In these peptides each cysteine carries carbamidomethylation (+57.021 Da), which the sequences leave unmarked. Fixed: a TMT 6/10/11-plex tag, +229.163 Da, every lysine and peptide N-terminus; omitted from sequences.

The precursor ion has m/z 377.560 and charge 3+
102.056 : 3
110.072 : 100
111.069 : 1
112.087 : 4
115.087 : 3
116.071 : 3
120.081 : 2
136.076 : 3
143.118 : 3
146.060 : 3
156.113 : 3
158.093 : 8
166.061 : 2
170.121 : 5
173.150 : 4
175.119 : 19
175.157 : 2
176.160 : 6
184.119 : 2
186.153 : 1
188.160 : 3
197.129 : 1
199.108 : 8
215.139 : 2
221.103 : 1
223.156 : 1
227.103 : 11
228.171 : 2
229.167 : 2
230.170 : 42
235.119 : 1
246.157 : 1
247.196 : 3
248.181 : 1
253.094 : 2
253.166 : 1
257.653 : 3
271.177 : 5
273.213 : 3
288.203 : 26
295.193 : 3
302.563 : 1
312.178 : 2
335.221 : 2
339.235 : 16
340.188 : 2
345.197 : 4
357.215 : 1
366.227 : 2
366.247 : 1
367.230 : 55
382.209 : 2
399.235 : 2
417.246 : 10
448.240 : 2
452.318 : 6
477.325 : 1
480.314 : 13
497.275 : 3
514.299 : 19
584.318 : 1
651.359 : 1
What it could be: {"HIHPELR": "99%"}
PTMs: only the fixed ones
Share of listed intensity explained: 80%
Bond coverage: 6 of 6
Fragment assignments:
imm. E	102.056
imm. H	110.072
imm. R-17	112.087
y1-17	158.093
y1	175.119
b1^2	184.119
internal PE-28	199.108
internal PE	227.103
cleaved tag	230.170
internal HP	235.119
y4^2	257.653
y2-17	271.177
y2	288.203
a1	339.235
internal PEL	340.188
b1	367.230
y3-18	399.235
y3	417.246
a2	452.318
b2	480.314
y4-17	497.275
y4	514.299
y5	651.359

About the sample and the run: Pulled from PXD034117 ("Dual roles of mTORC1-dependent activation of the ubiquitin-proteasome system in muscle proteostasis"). The sample material stems from Mus musculus. Recorded for this sample: material: skeletal muscle. The sample was digested using trypsin. Instrument of acquisition: Q Exactive HF.